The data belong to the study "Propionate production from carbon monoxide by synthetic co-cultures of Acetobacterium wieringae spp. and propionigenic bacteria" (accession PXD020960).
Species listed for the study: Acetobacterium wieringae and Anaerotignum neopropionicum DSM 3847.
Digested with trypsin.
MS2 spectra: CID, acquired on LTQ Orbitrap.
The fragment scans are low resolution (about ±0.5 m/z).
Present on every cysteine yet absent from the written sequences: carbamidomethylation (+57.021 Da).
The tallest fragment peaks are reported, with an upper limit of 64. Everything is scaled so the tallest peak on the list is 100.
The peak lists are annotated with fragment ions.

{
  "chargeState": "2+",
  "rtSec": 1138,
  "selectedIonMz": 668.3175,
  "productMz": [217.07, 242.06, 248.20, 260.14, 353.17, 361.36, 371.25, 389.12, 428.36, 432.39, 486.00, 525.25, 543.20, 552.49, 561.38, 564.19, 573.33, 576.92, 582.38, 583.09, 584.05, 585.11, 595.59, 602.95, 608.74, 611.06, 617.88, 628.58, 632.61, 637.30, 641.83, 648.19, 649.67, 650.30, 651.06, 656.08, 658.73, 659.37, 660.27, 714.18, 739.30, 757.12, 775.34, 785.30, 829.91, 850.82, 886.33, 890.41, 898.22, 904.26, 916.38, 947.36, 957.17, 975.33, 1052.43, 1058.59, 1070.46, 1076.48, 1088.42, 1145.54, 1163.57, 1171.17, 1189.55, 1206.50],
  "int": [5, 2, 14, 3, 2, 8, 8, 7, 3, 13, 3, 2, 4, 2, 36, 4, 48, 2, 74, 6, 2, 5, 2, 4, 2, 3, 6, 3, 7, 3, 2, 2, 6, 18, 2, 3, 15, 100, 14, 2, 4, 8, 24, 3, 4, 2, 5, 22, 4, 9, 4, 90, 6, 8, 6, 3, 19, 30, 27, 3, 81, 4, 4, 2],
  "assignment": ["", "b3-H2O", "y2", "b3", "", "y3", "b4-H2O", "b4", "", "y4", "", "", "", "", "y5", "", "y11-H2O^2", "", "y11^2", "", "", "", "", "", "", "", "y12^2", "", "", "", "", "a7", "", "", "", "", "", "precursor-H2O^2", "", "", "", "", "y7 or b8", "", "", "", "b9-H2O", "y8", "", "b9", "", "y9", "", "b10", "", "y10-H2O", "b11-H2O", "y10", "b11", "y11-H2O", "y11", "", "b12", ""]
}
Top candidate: TASEGDDVEAITK (0.99)
Mods: none
Chemical formula: C54H90N14O25
Monoisotopic mass: 1334.6202 Da
Mass error: +0.2 ppm
Explained intensity: 79%